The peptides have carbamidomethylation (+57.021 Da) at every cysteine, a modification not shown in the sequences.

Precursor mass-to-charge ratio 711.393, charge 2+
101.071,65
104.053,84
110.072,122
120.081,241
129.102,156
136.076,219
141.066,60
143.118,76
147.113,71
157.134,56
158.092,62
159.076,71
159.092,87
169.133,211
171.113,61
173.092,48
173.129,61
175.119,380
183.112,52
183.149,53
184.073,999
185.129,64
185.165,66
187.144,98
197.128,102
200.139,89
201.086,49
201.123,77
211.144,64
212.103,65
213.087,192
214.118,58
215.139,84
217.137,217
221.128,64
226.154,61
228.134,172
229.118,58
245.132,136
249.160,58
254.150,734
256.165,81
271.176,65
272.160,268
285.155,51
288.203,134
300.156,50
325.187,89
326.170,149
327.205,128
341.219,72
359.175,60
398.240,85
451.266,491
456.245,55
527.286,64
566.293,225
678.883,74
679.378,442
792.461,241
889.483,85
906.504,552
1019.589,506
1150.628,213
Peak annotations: 175.119 y1 | 288.203 y2 | 451.266 y3 | 566.293 y4 | 679.378 y5 | 792.461 y6 | 906.504 y7 | 1019.589 y8 | 1150.628 y9 | 159.076 b2 | 272.160 b3 | 158.092 y1-NH3 | 271.176 y2-NH3 | 889.483 y7-NH3 | 141.066 b2-H2O | 254.150 b3-H2O | 187.144 int. TL-CO | 197.128 int. TL-H2O | 200.139 int. LN-CO | 201.123 int. LD-CO | 215.139 int. TL | 217.137 int. LM-CO | 228.134 int. LN | 229.118 int. LD | 245.132 int. LM | 341.219 int. LNI | 359.175 int. MLN | 456.245 int. NILD | 104.053 immonium M | 136.076 immonium Y
Peptide call: GTLMLNILDYIR
Estimated probability: 0.99
Modified residues: none
Molecular formula: C64H108N16O18S
Theoretical neutral mass: 1420.7748 Da
Explained intensity: 61%
Bonds covered: 10 of 11
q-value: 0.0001
Protein: Protein arginine methyltransferase NDUFAF7 (NCU02565, Q7SHQ0)
Residues: 219-230
Species: Neurospora crassa
Neutral mass: 1420.771 Da

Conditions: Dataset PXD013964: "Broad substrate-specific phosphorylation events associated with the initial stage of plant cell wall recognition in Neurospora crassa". Biological source: Neurospora crassa. Recorded for this sample: strain: FGSC 2489; genotype: wild type; medium: Vogel's salts, pre-grown on 2% sucrose; treatment: glucomannodextrins; dose: 2 mM; time: 2 minute. The protease here was trypsin. MS/MS acquired on Q Exactive.